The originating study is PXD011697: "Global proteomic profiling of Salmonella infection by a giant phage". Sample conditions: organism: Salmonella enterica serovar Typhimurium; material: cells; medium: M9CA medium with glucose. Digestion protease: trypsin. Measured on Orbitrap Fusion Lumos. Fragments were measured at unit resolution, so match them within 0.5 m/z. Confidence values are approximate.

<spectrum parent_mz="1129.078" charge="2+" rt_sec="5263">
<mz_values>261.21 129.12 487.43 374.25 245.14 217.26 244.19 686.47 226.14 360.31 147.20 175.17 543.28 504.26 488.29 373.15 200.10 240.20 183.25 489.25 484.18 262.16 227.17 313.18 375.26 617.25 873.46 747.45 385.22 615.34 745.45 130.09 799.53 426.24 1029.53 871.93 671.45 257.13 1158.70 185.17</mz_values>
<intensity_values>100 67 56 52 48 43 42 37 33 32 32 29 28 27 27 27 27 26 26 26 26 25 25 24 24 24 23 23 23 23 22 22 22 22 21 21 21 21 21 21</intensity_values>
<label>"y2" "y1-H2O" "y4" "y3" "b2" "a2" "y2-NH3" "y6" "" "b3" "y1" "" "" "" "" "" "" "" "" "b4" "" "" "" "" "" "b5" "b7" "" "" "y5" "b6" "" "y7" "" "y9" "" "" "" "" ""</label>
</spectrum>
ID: LMDEQQQQVKDDIAQLLNK
Match probability: 50%
Close rivals: IMDEQQQQVKDDIAQLLNK - 50%
I/L variants: identical fragment masses.
Observed mass: 2256.141 Da